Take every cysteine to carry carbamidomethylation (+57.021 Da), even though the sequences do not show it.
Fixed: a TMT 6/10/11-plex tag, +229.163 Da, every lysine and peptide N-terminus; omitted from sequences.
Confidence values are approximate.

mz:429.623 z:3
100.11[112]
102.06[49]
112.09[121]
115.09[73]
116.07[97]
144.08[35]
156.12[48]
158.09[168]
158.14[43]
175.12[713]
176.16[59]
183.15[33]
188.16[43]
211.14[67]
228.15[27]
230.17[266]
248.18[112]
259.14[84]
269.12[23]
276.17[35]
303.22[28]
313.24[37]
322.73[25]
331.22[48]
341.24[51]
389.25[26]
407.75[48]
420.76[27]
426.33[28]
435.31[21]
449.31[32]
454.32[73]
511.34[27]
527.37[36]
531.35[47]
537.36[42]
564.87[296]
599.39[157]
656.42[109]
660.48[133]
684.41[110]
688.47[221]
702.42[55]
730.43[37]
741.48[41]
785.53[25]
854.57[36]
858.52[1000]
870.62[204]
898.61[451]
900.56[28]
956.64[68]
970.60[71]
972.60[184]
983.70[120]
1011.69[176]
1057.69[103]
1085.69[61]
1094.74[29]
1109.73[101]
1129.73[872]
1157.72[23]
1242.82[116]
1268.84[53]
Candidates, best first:
1. TKPLITR, 0.99
Modifications: only the fixed ones
Calculated monoisotopic mass: 1285.8488 Da
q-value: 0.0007
Source protein: Cation-transporting P-type ATPase N-terminal domain-containing protein (NEMVEDRAFT_v1g166011, A7S3I0)
Residues the ladder does not order: none
Interpreted peaks: {"112.09": "R-NH3 immonium", "158.09": "y(1)-NH3", "175.12": "y(1)", "230.17": "intact tag", "259.14": "y(2)-NH3", "276.17": "y(2)", "303.22": "a(1)", "331.22": "b(1)", "389.25": "y(3)", "599.39": "y(5)", "660.48": "a(2)", "688.47": "b(2)", "785.53": "b(3)", "870.62": "a(4)", "898.61": "b(4)", "956.64": "y(6)", "983.70": "a(5)", "1011.69": "b(5)", "1094.74": "b(6)-H2O"}

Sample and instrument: Sample source (organism): Nematostella vectensis. The sample: material: decellularized mesoglea (extracellular matrix). Digestion enzyme: trypsin. Instrument for these spectra: Q Exactive.